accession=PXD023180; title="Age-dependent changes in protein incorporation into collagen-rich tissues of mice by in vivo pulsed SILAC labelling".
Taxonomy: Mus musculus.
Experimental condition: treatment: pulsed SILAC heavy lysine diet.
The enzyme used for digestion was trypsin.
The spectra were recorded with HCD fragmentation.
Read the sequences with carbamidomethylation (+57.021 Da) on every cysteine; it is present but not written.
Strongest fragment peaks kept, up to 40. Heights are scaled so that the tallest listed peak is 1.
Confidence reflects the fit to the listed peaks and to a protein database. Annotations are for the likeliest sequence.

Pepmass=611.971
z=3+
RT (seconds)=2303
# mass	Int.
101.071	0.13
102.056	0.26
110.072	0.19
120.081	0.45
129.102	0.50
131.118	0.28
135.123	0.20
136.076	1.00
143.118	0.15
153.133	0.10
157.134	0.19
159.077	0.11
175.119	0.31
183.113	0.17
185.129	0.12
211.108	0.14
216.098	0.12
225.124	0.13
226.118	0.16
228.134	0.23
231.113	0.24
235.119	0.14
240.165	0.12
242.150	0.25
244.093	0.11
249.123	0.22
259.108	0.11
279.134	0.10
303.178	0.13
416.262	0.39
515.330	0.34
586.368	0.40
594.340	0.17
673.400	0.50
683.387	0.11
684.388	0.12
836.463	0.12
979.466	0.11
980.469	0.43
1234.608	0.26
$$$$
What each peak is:
immonium Q: 101.071
immonium E: 102.056
immonium Y: 136.076
int. SA: 159.077
y1: 175.119
b2-NH3: 211.108
int. NE-CO: 216.098
b2: 228.134
int. LQ: 242.150
int. NE: 244.093
y2: 303.178
y3: 416.262
y4: 515.330
y5: 586.368
y6: 673.400
y7: 836.463
y11: 1234.608
Match: LNEDKPADDYSAVLQR
P(correct): 99%
Matched intensity: 51%; Bond coverage: 9 of 15; Protein: Sarcalumenin (Srl, Q7TQ48); Taxon: Mus musculus